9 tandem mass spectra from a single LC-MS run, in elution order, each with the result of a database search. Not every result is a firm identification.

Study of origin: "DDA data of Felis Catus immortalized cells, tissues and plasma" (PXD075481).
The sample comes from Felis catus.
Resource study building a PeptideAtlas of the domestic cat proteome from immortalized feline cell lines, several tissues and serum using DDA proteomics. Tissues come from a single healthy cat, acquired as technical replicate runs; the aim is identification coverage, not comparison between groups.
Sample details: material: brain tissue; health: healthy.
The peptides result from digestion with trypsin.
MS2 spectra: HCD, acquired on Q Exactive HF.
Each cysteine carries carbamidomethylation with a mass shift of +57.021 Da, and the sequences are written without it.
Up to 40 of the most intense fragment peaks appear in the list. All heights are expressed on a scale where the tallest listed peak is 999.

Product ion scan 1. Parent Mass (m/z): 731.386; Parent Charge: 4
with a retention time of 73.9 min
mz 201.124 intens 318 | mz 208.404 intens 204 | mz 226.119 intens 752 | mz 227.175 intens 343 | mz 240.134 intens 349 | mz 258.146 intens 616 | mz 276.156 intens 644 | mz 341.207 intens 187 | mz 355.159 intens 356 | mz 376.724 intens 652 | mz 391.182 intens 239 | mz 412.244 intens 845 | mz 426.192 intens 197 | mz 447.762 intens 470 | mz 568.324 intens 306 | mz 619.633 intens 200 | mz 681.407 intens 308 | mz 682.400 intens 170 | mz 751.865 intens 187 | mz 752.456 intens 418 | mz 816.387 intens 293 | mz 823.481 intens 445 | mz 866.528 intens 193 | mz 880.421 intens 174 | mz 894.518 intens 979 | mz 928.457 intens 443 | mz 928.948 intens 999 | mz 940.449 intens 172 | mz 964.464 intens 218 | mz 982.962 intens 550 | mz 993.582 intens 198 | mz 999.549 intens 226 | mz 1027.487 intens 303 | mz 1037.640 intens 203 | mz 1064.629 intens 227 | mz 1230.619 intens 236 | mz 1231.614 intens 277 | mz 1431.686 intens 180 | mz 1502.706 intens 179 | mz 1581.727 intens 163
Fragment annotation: 226.119 [internal PQ], 258.146 [y2-H2O], 276.156 [y2], 341.207 [b7++], 355.159 [internal PQE], 376.724 [b8++], 391.182 [y3], 412.244 [b9++], 447.762 [b10++], 568.324 [b6], 681.407 [b7], 823.481 [b9], 866.528 [a10], 894.518 [b10], 928.457 [y16++], 993.582 [b11], 1064.629 [b12], 1230.619 [y10], 1231.614 [y10 iso1]
Ranked matches:
  VRPGSALAAAVAPQEAAEPVRDVSWDEK isolated at M+3: moderate
  VRPGSALAAAVAPQ[Deamidated]EAAEPVRDVSWDEK isolated at M+2: very weak
Deamidation and a 13C precursor both add about 1 Da.
Protein's organism: Felis catus

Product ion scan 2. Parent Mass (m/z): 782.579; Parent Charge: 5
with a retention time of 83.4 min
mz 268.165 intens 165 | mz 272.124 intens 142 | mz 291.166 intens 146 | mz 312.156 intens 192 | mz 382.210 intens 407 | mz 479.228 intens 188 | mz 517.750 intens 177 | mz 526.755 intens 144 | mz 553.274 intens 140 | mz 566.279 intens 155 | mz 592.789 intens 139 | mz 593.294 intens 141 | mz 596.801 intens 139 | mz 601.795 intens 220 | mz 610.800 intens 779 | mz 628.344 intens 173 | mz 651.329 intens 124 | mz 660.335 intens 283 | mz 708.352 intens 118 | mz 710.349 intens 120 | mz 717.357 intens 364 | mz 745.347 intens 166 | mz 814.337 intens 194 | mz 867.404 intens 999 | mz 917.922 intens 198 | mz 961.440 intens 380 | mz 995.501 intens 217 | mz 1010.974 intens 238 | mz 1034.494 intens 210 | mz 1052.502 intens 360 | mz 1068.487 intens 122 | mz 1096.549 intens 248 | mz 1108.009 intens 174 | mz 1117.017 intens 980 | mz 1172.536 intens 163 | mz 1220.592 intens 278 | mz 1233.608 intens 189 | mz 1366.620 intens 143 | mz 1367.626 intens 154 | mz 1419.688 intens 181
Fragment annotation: 268.165 [internal PAV], 272.124 [b3], 291.166 [y3], 312.156 [internal PDV], 382.210 [internal PAVN], 479.228 [y5], 517.750 [b11-H2O++], 526.755 [b11++], 566.279 [b12-H2O++], 601.795 [b13-H2O++], 610.800 [b13++], 651.329 [b14-H2O++], 660.335 [b14++], 708.352 [b15-H2O++], 710.349 [y13++], 717.357 [b15++], 867.404 [y9], 917.922 [y17++], 961.440 [y18++], 995.501 [y10], 1010.974 [y19++], 1034.494 [b11-H2O], 1052.502 [b11], 1068.487 [y20++], 1096.549 [y11], 1108.009 [y21-H2O++], 1117.017 [y21++], 1172.536 [y22-NH3++], 1220.592 [b13], 1233.608 [y12], 1419.688 [y13]
Ranked matches:
  SPSPTVHASSTPAVNIQPDVSGGWDWHTKPGSFGMGSK isolated at M+2: moderate
  SPSPTVHASSTPAVNIQ[Deamidated]PDVSGGWDWHTKPGSFGMGSK isolated at M+1: very weak
Deamidation and a 13C precursor both add about 1 Da.
Protein's organism: Felis catus

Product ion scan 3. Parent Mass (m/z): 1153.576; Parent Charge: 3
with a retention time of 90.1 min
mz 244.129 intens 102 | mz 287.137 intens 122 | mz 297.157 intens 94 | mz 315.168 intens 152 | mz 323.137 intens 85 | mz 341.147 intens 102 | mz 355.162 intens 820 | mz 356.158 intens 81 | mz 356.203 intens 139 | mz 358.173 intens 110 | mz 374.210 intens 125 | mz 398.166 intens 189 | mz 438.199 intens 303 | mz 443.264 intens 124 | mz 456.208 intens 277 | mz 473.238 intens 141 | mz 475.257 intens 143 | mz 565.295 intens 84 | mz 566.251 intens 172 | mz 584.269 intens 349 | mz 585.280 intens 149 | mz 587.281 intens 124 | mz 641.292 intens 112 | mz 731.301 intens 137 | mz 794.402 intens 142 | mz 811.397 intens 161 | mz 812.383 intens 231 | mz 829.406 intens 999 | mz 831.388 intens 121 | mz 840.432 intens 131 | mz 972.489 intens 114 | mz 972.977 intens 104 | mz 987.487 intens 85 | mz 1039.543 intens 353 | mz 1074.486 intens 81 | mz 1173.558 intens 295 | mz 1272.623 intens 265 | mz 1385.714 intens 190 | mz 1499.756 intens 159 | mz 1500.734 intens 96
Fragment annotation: 287.137 [internal TAN], 297.157 [b4-H2O], 315.168 [b4], 355.162 [internal PEQ], 358.173 [internal QTQ], 374.210 [y4], 398.166 [internal PAGGD], 443.264 [b5], 456.208 [internal PEQT], 475.257 [y5], 584.269 [internal PEQTQ], 587.281 [b13++], 641.292 [internal PEQTQG], 811.397 [y8-H2O], 812.383 [y8-NH3], 829.406 [y8], 840.432 [b10], 972.489 [b21++], 987.487 [b11], 1039.543 [y10], 1173.558 [b13], 1272.623 [b14], 1385.714 [b15], 1499.756 [b16]
Ranked matches:
  VGGTKPAGGDFGEVLNSTANASATSEPLPEQTQGGL isolated at M+1: moderate
  VGGTKPAGGDFGEVLN[Deamidated]STANASATSEPLPEQTQGGL: very weak
  VGGTKPAGGDFGEVLNSTAN[Deamidated]ASATSEPLPEQTQGGL: very weak
Deamidation and a 13C precursor both add about 1 Da.
Protein's organism: Felis catus

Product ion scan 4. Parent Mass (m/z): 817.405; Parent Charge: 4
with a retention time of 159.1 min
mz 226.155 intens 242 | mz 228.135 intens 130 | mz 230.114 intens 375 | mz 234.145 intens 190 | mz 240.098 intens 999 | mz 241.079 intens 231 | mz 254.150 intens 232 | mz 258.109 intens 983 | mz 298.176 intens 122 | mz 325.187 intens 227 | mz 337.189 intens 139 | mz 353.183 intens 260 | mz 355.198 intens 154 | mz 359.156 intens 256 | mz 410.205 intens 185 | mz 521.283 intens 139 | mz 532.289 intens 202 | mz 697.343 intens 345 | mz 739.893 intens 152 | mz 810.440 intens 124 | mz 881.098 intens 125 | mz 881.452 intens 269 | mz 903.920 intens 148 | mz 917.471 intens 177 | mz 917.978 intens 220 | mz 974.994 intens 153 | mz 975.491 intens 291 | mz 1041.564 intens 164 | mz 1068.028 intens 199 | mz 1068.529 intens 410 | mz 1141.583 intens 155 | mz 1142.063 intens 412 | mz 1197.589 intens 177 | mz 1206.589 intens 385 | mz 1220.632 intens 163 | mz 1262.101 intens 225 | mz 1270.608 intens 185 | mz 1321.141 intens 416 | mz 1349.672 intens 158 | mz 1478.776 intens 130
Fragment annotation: 230.114 [a2], 234.145 [y2], 240.098 [b2-H2O], 241.079 [b2-NH3], 258.109 [b2], 353.183 [b3-H2O], 410.205 [b4-H2O], 881.098 [y21+++], 917.978 [y15++], 975.491 [y16++], 1068.529 [y17++], 1142.063 [y18++], 1197.589 [y19-H2O++], 1206.589 [y19++], 1220.632 [y10], 1262.101 [y20-NH3++], 1270.608 [y20++], 1321.141 [y21++], 1349.672 [y11]
Ranked matches:
  EQIGPVTQEFWDN[Deamidated]LEKETEVLRQEMSK isolated at M+2: moderate
  EQIGPVTQ[Deamidated]EFWDNLEKETEVLRQEMSK isolated at M+2: very weak
  EQIGPVTQEFWDNLEKETEVLRQEMSK isolated at M+3: very weak
Deamidation and a 13C precursor both add about 1 Da.
Protein's organism: Felis catus

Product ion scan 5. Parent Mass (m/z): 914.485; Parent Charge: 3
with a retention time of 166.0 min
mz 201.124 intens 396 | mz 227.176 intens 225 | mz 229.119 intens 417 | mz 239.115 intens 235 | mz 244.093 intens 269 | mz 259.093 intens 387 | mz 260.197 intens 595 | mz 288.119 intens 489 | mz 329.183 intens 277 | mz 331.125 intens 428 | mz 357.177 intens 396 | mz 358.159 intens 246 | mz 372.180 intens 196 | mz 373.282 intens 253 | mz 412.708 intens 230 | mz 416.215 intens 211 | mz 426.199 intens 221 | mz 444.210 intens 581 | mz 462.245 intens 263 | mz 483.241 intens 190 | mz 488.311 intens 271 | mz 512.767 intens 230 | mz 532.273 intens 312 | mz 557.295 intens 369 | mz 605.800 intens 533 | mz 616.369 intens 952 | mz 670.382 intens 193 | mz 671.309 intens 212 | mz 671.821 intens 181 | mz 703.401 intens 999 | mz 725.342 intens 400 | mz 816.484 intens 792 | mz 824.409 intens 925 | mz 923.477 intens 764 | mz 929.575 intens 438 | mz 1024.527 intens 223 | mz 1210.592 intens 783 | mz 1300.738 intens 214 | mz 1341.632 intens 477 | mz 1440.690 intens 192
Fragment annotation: 201.124 [internal VT], 227.176 [internal LI], 229.119 [internal VE], 239.115 [b2], 244.093 [internal GAD], 259.093 [internal EE], 260.197 [y2], 288.119 [internal TGE], 329.183 [internal LSGA], 331.125 [internal SGAD], 357.177 [internal GADI], 358.159 [internal VEE], 372.180 [internal EEL], 373.282 [y3], 412.708 [b8++], 462.245 [b9++], 483.241 [b4], 488.311 [y4], 512.767 [b10++], 532.273 [b11-H2O++], 605.800 [b12++], 616.369 [y6], 703.401 [y7], 725.342 [b7], 816.484 [y8], 824.409 [b8], 923.477 [b9], 929.575 [y9], 1024.527 [b10], 1210.592 [b12], 1300.738 [y12], 1341.632 [b13], 1440.690 [b14]
Ranked matches:
  HTIMAGNVVTGEMVEELILSGADIIK isolated at M+1: very strong
Monoisotopic mass: 2739.4187 Da | Explained intensity: 88% | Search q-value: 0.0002

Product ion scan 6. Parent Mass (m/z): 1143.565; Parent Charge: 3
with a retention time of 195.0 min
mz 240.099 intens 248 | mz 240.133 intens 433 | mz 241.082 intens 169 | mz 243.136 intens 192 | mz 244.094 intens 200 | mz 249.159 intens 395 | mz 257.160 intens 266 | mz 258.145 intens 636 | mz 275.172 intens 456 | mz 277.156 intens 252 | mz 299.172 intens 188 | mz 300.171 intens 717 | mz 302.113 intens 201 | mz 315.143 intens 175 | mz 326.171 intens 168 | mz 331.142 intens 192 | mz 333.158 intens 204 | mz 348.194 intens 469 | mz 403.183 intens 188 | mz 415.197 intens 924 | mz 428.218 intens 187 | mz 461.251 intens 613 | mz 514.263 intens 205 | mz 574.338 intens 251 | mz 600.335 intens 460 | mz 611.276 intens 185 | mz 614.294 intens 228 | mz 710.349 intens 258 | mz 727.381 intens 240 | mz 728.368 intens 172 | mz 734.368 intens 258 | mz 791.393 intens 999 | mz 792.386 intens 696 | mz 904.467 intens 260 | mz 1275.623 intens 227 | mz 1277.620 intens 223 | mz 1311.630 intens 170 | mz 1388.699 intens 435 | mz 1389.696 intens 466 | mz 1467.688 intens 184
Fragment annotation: 244.094 [internal DQ], 257.160 [y2-H2O], 258.145 [y2-NH3], 275.172 [y2], 299.172 [internal QLG], 300.171 [b2], 302.113 [internal WD], 331.142 [internal LGC], 415.197 [b3], 461.251 [y3], 514.263 [b4], 574.338 [y4], 611.276 [b5-NH3], 710.349 [b6-NH3], 727.381 [b6], 734.368 [y5], 791.393 [y6], 904.467 [y7], 1275.623 [y10], 1388.699 [y11], 1389.696 [y11 iso1]
Ranked matches:
  IWDVNVNSVVSTFTMGSTVLDQQLGCLWQK isolated at M+3: weak
  IWDVNVN[Deamidated]SVVSTFTMGSTVLDQQLGCLWQK isolated at M+2: weak
  IWDVN[Deamidated]VNSVVSTFTMGSTVLDQQLGCLWQK isolated at M+2: very weak
Deamidation and a 13C precursor both add about 1 Da.
Protein's organism: Felis catus

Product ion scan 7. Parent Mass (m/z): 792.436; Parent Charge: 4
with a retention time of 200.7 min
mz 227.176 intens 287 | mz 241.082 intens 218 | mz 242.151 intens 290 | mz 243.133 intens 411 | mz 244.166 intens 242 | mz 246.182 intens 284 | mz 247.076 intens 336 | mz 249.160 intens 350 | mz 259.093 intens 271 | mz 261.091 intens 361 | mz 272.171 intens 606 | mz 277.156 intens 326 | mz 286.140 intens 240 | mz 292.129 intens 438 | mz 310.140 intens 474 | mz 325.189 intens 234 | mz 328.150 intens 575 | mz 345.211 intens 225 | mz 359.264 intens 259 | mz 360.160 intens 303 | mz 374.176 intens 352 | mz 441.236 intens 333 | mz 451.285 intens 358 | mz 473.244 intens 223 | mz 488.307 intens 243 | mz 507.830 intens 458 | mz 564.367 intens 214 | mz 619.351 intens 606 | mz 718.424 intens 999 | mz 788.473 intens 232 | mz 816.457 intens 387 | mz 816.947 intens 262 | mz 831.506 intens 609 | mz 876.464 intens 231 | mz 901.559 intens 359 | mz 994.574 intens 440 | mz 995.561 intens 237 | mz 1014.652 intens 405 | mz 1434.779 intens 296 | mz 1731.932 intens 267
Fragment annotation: 227.176 [internal LL], 241.082 [internal EE-H2O], 243.133 [internal IE], 246.182 [y2], 247.076 [internal MD], 249.160 [internal LY-CO], 259.093 [internal EE], 261.091 [internal EM], 277.156 [internal LY], 310.140 [internal PTE-H2O], 325.189 [internal PNI], 328.150 [internal PTE], 345.211 [b6++], 359.264 [y3], 360.160 [internal VME], 374.176 [internal MEL], 441.236 [internal PTEL], 451.285 [b8++], 473.244 [internal LVME], 488.307 [y4], 507.830 [b9++], 564.367 [b10++], 619.351 [y5], 718.424 [y6], 788.473 [b7], 816.457 [b14++], 831.506 [y7], 901.559 [b8], 994.574 [y8], 1014.652 [b9], 1434.779 [y12]
Ranked matches:
  VKHPNIVLLIEEMDVPTELYLVMELVK isolated at M+2: very strong
Monoisotopic mass: 3163.7277 Da | Explained intensity: 80% | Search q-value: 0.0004 | Protein's organism: Felis catus

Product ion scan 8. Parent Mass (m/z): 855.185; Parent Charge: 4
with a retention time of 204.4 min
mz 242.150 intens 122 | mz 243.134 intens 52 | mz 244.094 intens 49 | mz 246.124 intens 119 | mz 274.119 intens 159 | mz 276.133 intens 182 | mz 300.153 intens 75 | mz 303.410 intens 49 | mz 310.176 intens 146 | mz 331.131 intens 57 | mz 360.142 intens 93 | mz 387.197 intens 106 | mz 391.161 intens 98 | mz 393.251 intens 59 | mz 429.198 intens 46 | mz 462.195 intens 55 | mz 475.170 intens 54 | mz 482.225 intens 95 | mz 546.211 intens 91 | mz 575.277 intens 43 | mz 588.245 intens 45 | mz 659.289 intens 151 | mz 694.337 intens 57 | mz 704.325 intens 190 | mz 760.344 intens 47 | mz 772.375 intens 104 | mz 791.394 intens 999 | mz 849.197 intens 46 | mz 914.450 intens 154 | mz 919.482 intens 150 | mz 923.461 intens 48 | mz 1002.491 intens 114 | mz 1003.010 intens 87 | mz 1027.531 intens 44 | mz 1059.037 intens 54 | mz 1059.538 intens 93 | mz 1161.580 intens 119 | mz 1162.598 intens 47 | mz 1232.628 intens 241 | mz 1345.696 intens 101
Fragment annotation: 243.134 [internal LE], 246.124 [internal SW-CO], 274.119 [internal SW], 276.133 [b2], 300.153 [internal DAL], 310.176 [y2], 387.197 [y7-H2O++], 391.161 [b3], 429.198 [internal DALE], 462.195 [b4], 482.225 [internal PPSAE], 575.277 [b5], 694.337 [y6], 704.325 [b6], 791.394 [y7], 914.450 [b8], 919.482 [y8], 1002.491 [y18++], 1027.531 [b9], 1059.037 [y19++], 1059.538 [y19++ iso1], 1161.580 [y10], 1232.628 [y11], 1345.696 [y12]
Ranked matches:
  FQDALEPLLSWLADTEELIANQKPPSAEYK isolated at M+1: very strong
Monoisotopic mass: 3415.7188 Da | Explained intensity: 75% | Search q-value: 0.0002 | Protein's organism: Felis catus

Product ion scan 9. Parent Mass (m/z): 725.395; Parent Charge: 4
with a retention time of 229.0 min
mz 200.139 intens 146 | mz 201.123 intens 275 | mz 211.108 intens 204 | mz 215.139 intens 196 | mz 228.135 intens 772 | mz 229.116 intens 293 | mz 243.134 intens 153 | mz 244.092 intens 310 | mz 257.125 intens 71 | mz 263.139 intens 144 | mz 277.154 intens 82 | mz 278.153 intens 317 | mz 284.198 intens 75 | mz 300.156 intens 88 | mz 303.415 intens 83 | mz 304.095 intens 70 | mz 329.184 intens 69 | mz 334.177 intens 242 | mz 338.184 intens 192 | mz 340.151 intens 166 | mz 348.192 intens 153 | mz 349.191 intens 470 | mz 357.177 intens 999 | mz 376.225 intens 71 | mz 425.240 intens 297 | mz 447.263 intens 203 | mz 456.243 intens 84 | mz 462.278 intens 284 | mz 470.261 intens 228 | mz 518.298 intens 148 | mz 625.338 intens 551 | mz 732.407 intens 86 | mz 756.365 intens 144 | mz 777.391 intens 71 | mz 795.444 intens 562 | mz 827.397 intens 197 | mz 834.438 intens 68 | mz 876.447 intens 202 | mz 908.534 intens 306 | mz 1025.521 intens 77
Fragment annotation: 200.139 [a2], 201.123 [internal IS], 211.108 [b2-NH3], 215.139 [internal EI-CO], 228.135 [b2], 229.116 [internal VE], 243.134 [internal EI], 244.092 [internal NE], 257.125 [internal AAN], 263.139 [internal VY], 277.154 [internal YI], 278.153 [y2], 284.198 [internal AVI], 300.156 [internal VEA], 329.184 [a3], 334.177 [internal AVY], 338.184 [internal ISH], 340.151 [b3-NH3], 348.192 [internal YIA], 349.191 [y3], 357.177 [b3], 376.225 [internal VYI], 447.263 [internal LAVY], 456.243 [internal NEIV], 462.278 [y4], 470.261 [b4], 625.338 [y5], 795.444 [y7], 908.534 [y8], 1025.521 [b10]
Ranked matches:
  LNEIVEAANAVISHIDQTALAVYIAMK isolated at M+1: strong
Monoisotopic mass: 2896.5368 Da | Explained intensity: 85% | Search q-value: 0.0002 | Protein's organism: Felis catus